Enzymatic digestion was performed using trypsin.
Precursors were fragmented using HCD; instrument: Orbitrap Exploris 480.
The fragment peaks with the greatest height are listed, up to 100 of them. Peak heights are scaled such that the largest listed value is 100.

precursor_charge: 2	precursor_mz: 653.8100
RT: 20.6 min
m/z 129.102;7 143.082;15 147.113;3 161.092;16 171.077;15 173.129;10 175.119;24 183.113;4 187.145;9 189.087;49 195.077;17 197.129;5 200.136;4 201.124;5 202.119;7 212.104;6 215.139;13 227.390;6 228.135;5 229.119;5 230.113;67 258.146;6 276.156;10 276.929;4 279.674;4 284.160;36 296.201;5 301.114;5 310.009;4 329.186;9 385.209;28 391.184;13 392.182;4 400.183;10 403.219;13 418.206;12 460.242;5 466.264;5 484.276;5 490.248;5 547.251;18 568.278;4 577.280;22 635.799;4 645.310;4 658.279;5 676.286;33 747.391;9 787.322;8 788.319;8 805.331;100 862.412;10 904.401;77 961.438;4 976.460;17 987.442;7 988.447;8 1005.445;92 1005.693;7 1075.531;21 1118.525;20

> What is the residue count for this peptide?
Residue count: 11.

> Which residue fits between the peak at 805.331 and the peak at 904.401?
The residue matching the gap of 99.070 is valine (V), residue mass 99.068.

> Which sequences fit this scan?
STLTVEEEQDR (confidence 0.99)

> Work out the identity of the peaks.
161.092 a2, 171.077 b2-H2O, 173.129 internal-TV-CO, 175.119 y1, 183.113 internal-TV-H2O, 187.145 internal-TL-CO, 189.087 b2, 197.129 internal-TL-H2O, 201.124 internal-TV, 215.139 internal-TL, 229.119 internal-VE, 284.160 b3-H2O, 385.209 b4-H2O, 403.219 b4, 418.206 y3, 484.276 b5-H2O, 547.251 y4, 658.279 y5-H2O, 676.286 y5, 787.322 y6-H2O, 805.331 y6, 904.401 y7, 987.442 y8-H2O, 988.447 y8-H2O M+1, 1005.445 y8, 1118.525 y9

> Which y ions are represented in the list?
y1, y3, y4, y5, y6, y7, y8 and y9.